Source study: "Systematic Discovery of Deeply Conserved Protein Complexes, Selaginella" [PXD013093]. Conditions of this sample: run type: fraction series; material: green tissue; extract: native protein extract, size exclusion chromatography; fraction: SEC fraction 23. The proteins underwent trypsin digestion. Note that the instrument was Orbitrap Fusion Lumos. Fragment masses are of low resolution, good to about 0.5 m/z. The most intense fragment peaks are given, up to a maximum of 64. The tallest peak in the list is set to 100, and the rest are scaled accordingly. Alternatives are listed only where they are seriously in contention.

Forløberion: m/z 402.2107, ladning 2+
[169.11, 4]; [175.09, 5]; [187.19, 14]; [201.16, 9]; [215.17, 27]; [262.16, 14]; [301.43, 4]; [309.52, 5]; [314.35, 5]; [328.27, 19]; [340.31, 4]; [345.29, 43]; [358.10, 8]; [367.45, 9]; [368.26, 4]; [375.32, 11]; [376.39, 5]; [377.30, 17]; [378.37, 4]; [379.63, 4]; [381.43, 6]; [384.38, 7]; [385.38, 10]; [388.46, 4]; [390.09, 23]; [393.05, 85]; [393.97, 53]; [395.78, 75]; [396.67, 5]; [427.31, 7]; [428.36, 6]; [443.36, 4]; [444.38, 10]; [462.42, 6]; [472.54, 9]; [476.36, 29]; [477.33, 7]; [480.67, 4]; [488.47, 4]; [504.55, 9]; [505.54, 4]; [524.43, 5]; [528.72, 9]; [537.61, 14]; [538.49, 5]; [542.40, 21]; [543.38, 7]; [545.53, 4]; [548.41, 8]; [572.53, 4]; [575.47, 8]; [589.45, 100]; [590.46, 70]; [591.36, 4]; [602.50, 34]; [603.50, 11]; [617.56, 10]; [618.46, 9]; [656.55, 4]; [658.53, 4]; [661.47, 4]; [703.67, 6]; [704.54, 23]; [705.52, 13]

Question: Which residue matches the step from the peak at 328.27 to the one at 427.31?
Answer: A difference of 99.04 is observed; it matches valine (V), residue mass 99.07.

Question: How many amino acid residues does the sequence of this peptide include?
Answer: Residues: 7.

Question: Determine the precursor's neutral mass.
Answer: A neutral mass of 802.407 Da follows from (m/z − 1.00728) × 2.

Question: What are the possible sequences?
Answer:
1. VDLVDDK [very high]

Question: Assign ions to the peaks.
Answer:
589.45,y5
393.05,precursor-H2O++
476.36,y4
215.17,b2
704.54,y6
542.40,b5
328.27,b3
377.30,y3
187.19,a2
262.16,y2
705.52,y6 M+1
477.33,y4 M+1
427.31,b4
543.38,b5 M+1
524.43,b5-H2O
378.37,y3 M+1